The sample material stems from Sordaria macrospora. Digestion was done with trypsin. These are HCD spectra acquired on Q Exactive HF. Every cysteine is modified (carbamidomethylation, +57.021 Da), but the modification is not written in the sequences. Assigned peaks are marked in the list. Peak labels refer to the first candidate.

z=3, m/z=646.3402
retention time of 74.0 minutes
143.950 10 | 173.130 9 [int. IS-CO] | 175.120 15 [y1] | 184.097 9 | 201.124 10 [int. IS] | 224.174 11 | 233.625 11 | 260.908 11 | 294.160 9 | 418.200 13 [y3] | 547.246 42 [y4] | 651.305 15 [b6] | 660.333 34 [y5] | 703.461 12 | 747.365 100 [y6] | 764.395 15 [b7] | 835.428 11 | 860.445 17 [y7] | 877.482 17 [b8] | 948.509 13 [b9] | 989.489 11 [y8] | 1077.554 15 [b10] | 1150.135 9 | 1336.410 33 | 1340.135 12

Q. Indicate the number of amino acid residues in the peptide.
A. Peptide length = 17 residues.

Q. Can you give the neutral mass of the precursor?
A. 1935.999 Da; that is (m/z − 1.00728) times 3.

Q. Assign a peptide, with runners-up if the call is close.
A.
1. LGDLHDLLAEISLENER (confidence 0.99)

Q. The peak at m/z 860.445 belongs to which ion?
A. Identity of m/z 860.445: y7 - the last 7 residues (ISLENER), charge 1+.

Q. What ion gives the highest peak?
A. m/z 747.365 = y6; the last 6 residues (SLENER), charge 1+.

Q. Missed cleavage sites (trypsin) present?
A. Missed cleavages: none.

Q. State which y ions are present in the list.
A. y1, y3, y4, y5, y6, y7 and y8.